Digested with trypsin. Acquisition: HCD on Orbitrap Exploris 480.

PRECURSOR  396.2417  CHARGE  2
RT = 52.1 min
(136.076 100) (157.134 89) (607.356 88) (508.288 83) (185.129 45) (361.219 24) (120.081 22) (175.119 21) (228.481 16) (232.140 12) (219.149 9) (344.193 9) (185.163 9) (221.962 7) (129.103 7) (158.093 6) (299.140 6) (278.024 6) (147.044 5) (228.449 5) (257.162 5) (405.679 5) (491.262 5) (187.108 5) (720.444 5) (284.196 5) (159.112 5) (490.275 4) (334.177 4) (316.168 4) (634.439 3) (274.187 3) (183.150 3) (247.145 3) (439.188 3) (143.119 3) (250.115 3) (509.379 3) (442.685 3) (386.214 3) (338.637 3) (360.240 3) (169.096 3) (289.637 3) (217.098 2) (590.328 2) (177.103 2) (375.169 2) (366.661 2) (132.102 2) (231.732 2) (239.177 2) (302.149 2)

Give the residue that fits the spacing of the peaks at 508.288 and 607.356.
Difference 99.068, in line with valine (V) (residue mass 99.068).

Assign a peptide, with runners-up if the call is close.
ALVFSVR - near certain

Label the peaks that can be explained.
175.12 = y1; 274.19 = y2; 361.22 = y3; 508.29 = y4; 607.36 = y5; 720.44 = y6; 185.13 = b2; 284.20 = b3; 158.09 = y1-NH3; 257.16 = y2-NH3; 344.19 = y3-NH3; 490.28 = y4-H2O; 491.26 = y4-NH3; 590.33 = y5-NH3; 157.13 = a2; 159.11 = internal-SV-CO; 169.10 = internal-SV-H2O; 187.11 = internal-SV; 219.15 = internal-VF-CO; 247.15 = internal-VF; 316.17 = internal-VFS-H2O; 334.18 = internal-VFS; 120.08 = imm(F)

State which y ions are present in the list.
y1, y2, y3, y4, y5 and y6.

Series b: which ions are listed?
b2 and b3.

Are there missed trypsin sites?
Count: 0.